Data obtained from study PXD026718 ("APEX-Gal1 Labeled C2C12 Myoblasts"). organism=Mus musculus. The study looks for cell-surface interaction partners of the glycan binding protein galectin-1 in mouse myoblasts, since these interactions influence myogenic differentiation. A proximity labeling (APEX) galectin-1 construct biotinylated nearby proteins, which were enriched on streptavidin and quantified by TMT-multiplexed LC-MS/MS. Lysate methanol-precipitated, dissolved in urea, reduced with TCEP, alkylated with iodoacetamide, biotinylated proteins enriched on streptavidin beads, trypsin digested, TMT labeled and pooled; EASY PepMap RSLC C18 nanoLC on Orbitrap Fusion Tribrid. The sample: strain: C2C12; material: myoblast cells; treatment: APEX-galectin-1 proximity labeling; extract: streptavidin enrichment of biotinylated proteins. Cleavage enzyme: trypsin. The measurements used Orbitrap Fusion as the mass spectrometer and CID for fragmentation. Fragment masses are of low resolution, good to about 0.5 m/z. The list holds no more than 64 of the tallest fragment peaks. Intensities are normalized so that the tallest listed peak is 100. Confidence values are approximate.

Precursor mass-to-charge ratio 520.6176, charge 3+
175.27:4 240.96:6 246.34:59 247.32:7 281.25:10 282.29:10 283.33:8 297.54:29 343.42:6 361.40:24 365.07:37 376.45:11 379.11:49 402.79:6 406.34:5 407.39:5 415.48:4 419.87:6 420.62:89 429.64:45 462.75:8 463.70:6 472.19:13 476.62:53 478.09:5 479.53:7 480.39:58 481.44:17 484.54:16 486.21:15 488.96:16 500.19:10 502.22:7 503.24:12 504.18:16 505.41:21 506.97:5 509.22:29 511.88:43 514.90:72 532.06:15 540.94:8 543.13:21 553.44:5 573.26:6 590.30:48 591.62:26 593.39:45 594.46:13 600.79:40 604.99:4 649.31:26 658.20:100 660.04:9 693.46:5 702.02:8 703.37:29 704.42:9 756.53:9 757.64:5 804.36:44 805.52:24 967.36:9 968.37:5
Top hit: (tmt)-IHLYTLNDN(deam)AR (prob. 98%)
Formula: C66[13C]4H111N18[15N]O21
Share of listed intensity explained: 63%
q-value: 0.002
Protein's organism: Mus musculus
Neutral mass: 1558.831 Da
Residues the ladder does not order: I1-H2
Ion assignments: 658.20 = b9 2+ | 514.90 = p-H2O 3+ | 246.34 = y2 | 480.39 = b2 | 379.11 = b4 2+ | 590.30 = y5 | 429.64 = b5 2+ | 593.39 = b3 | 804.36 = y7 | 600.79 = b8 2+ | 297.54 = b3 2+ | 703.37 = y6 | 591.62 = b8-H2O 2+ | 361.40 = y3 | 805.52 = y7 isotope | 543.13 = b7 2+ | 481.44 = b2 isotope | 484.54 = y8 2+ | 532.06 = y9-H2O 2+ | 486.21 = b6 2+ | 594.46 = b3 isotope | 704.42 = y6 isotope | 756.53 = b4 | 967.36 = y8 | 540.94 = y9 2+ | 402.79 = y7 2+ | 573.26 = y5-NH3 | 240.96 = b2 2+ | 757.64 = b4 isotope | 968.37 = y8 isotope | 693.46 = b10 2+ | 175.27 = y1